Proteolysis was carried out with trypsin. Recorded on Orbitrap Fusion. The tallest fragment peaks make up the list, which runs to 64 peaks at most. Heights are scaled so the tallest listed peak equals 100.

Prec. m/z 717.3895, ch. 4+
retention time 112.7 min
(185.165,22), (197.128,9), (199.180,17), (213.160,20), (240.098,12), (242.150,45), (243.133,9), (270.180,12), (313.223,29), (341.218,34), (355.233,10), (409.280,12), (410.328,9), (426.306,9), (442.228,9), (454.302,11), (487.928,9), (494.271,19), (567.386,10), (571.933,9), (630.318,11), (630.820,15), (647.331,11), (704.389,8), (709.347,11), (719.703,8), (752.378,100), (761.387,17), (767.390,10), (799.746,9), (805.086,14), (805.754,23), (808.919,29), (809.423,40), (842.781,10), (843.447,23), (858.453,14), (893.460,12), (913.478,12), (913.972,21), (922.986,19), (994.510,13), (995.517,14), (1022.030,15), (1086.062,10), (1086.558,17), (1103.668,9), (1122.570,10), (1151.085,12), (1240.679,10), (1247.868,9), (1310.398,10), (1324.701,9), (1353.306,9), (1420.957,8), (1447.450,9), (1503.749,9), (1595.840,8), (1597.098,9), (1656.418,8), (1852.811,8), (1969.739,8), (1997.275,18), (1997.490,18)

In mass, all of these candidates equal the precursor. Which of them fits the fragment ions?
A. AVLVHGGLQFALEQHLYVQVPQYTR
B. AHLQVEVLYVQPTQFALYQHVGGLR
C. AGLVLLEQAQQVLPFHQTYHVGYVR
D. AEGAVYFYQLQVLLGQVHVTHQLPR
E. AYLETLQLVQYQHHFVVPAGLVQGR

C

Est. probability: 99%
Fragment annotation:
185.165  internal-LV-28
213.160  internal-LV
242.150  b3
243.133  internal-LE
270.180  internal-GLV
313.223  a4
341.218  b4
426.306  a5
442.228  internal-LEQA
454.302  b5
494.271  y4
567.386  b6
630.318  y10(2+)
630.820  y10(2+) M+1
752.378  y12(2+)
767.390  y19(3+)
805.086  y20(3+)
808.919  y13(2+)
809.423  y13(2+) M+1
842.781  y21(3+)
858.453  y14(2+)
893.460  y7
913.478  y15-18(2+)
913.972  y15-17(2+)
994.510  y8
995.517  y8 M+1
1022.030  y17(2+)
1086.062  y18(2+)
1086.558  y18(2+) M+1
1122.570  y9
1503.749  y12